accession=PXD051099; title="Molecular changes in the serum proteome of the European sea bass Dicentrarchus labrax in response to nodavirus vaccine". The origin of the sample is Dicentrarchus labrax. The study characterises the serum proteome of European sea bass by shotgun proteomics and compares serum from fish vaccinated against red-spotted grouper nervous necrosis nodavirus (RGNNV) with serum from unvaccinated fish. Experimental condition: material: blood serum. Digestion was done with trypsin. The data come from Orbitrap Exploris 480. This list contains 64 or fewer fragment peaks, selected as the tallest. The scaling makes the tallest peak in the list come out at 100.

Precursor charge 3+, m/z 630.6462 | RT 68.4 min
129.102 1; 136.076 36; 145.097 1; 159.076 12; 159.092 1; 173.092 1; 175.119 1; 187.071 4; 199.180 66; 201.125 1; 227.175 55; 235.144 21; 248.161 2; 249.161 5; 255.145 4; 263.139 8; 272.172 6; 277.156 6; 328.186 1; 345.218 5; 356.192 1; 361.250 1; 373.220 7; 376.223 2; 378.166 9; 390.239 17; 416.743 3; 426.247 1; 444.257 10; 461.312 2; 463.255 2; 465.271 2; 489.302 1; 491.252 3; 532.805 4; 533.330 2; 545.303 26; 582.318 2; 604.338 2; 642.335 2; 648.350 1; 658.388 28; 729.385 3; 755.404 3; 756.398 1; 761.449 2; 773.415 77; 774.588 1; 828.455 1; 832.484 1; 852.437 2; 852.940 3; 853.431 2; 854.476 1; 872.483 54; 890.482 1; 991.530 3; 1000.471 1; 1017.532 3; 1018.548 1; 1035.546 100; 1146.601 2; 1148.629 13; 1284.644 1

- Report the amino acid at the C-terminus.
  It is lysine (K).

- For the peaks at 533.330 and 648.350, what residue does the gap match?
  Gap 115.020: aspartate (D), residue mass 115.027.

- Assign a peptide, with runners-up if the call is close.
  DAGSYLHNAAELDTALTK
Conf.: 99%

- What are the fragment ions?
  248.161 -> y2, 361.250 -> y3, 533.330 -> y5, 648.350 -> y6, 761.449 -> y7, 890.482 -> y8, 1146.601 -> y11, 642.335 -> y12 2+, 852.437 -> y16 2+, 187.071 -> b2, 129.102 -> y1-H2O, 872.483 -> y8-H2O, 159.076 -> a2, 136.076 -> Y immonium, 852.940 -> y16 2+ 13C
Probably mixed in: ILYVDLTATPR (2+), giving 175.119 -> y1, 227.175 -> b2, 272.172 -> y2, 373.220 -> y3, 390.239 -> b3, 444.257 -> y4, 545.303 -> y5, 604.338 -> b5, 658.388 -> y6, 773.415 -> y7, 1035.546 -> y9, 1148.629 -> y10